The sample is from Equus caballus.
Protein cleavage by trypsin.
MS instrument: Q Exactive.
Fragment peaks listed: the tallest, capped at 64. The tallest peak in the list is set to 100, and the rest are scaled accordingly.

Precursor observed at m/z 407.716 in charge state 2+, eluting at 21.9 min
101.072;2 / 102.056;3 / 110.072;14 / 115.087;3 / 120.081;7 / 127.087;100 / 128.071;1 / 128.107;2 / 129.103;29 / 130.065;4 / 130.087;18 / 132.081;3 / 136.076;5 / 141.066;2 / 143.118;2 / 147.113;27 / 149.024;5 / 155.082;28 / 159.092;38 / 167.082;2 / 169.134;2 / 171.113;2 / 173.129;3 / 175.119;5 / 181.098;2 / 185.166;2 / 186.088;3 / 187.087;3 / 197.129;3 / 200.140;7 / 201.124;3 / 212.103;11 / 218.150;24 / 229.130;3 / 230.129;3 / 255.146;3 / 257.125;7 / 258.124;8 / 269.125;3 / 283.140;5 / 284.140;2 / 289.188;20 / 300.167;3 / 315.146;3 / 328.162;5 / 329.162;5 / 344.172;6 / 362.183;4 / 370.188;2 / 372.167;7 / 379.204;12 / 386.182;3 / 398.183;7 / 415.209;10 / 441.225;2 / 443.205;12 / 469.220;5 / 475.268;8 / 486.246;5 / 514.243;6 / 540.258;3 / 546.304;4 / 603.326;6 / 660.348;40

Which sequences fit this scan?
{"GPGGAWAAK": "99%"}

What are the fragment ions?
127.087 = a2, 129.103 = y1-18, 130.087 = y1-17, 147.113 = y1, 155.082 = b2, 159.092 = imm W, 186.088 = int GGA, 200.140 = y2-18, 201.124 = y2-17, 212.103 = b3, 218.150 = y2, 230.129 = int AW-28, 258.124 = int AW, 269.125 = b4, 283.140 = int PGGA, 289.188 = y3, 315.146 = int GAW, 329.162 = int AWA, 372.167 = int GGAW, 379.204 = y8^2, 386.182 = int GAWA, 469.220 = int PGGAW, 475.268 = y4, 540.258 = int PGGAWA, 546.304 = y5, 603.326 = y6, 660.348 = y7

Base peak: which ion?
Ion a2 is the peak at m/z 127.087: the first 2 residues (GP), charge 1+, minus CO.

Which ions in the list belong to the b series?
b2, b3 and b4.

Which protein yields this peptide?
Serum amyloid A protein (SAA1, P19857), residues 46 to 54 (other genes whose proteins hold it: 8).